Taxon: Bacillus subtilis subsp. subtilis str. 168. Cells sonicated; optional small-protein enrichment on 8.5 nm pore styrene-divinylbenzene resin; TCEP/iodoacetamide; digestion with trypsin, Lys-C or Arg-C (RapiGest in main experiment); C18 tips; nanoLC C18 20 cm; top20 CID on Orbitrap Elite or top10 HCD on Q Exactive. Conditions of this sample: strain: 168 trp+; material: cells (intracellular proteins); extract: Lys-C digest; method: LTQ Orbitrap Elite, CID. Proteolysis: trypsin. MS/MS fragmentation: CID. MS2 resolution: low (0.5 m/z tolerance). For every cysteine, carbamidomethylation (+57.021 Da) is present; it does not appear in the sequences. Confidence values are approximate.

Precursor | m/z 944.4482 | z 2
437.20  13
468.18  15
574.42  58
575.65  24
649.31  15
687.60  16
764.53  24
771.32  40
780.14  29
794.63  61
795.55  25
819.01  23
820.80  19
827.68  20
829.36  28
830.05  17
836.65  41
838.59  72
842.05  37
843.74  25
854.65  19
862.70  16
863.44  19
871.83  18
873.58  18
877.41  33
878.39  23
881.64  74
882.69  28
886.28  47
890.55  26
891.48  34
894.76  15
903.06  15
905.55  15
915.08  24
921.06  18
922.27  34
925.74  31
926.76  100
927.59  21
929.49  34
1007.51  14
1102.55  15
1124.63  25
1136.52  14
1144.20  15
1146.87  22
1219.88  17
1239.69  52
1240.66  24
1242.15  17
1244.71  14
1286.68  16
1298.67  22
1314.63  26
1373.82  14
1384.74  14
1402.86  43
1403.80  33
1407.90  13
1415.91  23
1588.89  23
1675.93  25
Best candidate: VISWYDNESGYSNRVV (high)
Monoisotopic mass: 1886.8799 Da; Error: +1.0 ppm; Backbone bonds with an ion: 9 of 15; Taxon: Bacillus subtilis; Precursor neutral mass: 1886.882 Da; Specificity: one end was not made by the enzyme
Explained peaks:
574.42 y5
794.63 y7
881.64 y8
1124.63 y10
1239.69 y11
1402.86 y12
1588.89 y13
1675.93 y14
838.59 y14^2
649.31 b5
764.53 b6
1007.51 b8
1314.63 b11
836.65 b14^2
886.28 b15^2 or y15-H2O^2
1384.74 b12-NH3 or y12-H2O
795.55 y7 M+1
882.69 y8 M+1
1240.66 y11 M+1
1403.80 y12 M+1